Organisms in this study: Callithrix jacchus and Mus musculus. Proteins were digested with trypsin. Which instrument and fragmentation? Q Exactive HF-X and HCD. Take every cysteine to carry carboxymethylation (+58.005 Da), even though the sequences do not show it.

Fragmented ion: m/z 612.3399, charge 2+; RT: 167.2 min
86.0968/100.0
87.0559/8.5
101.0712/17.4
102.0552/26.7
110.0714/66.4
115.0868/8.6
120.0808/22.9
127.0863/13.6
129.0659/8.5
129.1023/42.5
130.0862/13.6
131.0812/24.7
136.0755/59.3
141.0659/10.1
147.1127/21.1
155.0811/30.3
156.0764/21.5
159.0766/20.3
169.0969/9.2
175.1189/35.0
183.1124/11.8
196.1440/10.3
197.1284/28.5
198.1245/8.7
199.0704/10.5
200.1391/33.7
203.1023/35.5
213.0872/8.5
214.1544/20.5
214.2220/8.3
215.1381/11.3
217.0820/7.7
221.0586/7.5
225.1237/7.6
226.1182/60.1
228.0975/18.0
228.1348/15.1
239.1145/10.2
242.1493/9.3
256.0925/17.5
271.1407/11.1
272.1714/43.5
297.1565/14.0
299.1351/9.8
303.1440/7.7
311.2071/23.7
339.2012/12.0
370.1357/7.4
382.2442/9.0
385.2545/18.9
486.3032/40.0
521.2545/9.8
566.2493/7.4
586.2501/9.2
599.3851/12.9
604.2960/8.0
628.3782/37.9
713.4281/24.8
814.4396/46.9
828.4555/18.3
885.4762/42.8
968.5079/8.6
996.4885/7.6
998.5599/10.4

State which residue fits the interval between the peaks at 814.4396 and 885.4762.
Gap of 71.0366 observed, consistent with residue mass 71.0371 for alanine (A).

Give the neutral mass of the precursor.
That works out to 1222.665 Da: (m/z − 1.00728) × 2.

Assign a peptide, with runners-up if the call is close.
GPALAGEPVGSLR [99%]

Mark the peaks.
86.0968 (imm L/I); 102.0552 (imm E); 127.0863 (a2); 155.0811 (b2); 175.1189 (y1); 198.1245 (a3); 226.1182 (b3); 242.1493 (internal-LAG); 311.2071 (a4); 339.2012 (b4); 628.3782 (y6); 814.4396 (y8); 885.4762 (y9); 998.5599 (y10)

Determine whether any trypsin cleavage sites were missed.
None were missed.

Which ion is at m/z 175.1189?
m/z: 175.1189 | Ion: y1 | Description: the last residue (R), charge 1+